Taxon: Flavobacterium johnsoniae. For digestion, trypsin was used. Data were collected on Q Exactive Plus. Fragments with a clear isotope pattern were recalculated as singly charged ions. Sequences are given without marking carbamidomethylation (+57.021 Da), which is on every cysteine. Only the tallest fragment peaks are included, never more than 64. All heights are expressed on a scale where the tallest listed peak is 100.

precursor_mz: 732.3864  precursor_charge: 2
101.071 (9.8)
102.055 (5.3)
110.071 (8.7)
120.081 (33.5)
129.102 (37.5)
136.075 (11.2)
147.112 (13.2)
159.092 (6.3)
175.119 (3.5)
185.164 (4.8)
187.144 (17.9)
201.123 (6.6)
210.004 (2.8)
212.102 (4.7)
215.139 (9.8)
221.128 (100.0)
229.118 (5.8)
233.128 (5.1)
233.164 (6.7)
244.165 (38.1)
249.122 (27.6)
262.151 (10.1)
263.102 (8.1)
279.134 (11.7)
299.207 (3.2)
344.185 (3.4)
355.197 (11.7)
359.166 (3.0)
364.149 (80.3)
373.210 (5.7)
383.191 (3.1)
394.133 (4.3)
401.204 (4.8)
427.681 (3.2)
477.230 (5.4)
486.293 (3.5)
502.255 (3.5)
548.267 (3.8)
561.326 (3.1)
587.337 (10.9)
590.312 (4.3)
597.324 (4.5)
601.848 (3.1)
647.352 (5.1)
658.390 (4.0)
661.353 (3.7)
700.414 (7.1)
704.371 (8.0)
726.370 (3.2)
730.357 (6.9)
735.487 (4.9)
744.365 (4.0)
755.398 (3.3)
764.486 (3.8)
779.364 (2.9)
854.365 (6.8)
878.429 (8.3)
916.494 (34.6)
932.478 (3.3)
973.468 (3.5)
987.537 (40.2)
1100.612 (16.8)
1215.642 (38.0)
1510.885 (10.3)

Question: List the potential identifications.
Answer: TFDLASEITLEPK (high)

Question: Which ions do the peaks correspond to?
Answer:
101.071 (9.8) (n/a)
102.055 (5.3) (immonium E)
110.071 (8.7) (n/a)
120.081 (33.5) (immonium F)
129.102 (37.5) (y_1-H2O)
136.075 (11.2) (n/a)
147.112 (13.2) (y_1)
159.092 (6.3) (n/a)
175.119 (3.5) (n/a)
185.164 (4.8) (n/a)
187.144 (17.9) (internal IT-CO)
201.123 (6.6) (internal DL-CO)
210.004 (2.8) (n/a)
212.102 (4.7) (n/a)
215.139 (9.8) (internal IT)
221.128 (100.0) (a_2)
229.118 (5.8) (internal DL)
233.128 (5.1) (n/a)
233.164 (6.7) (n/a)
244.165 (38.1) (y_2)
249.122 (27.6) (b_2)
262.151 (10.1) (n/a)
263.102 (8.1) (internal FD)
279.134 (11.7) (n/a)
299.207 (3.2) (n/a)
344.185 (3.4) (n/a)
355.197 (11.7) (y_3-H2O)
359.166 (3.0) (n/a)
364.149 (80.3) (b_3)
373.210 (5.7) (y_3)
383.191 (3.1) (n/a)
394.133 (4.3) (n/a)
401.204 (4.8) (internal LASE)
427.681 (3.2) (n/a)
477.230 (5.4) (b_4)
486.293 (3.5) (y_4)
502.255 (3.5) (n/a)
548.267 (3.8) (b_5)
561.326 (3.1) (n/a)
587.337 (10.9) (y_5)
590.312 (4.3) (n/a)
597.324 (4.5) (n/a)
601.848 (3.1) (n/a)
647.352 (5.1) (n/a)
658.390 (4.0) (n/a)
661.353 (3.7) (n/a)
700.414 (7.1) (y_6)
704.371 (8.0) (n/a)
726.370 (3.2) (n/a)
730.357 (6.9) (n/a)
735.487 (4.9) (n/a)
744.365 (4.0) (n/a)
755.398 (3.3) (n/a)
764.486 (3.8) (n/a)
779.364 (2.9) (n/a)
854.365 (6.8) (n/a)
878.429 (8.3) (n/a)
916.494 (34.6) (y_8)
932.478 (3.3) (n/a)
973.468 (3.5) (n/a)
987.537 (40.2) (y_9)
1100.612 (16.8) (y_10)
1215.642 (38.0) (y_11)
1510.885 (10.3) (n/a)

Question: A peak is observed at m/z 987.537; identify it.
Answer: The peak at m/z 987.537 belongs to y_9, i.e. the last 9 residues (ASEITLEPK), charge 1+.

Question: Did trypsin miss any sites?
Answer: Zero.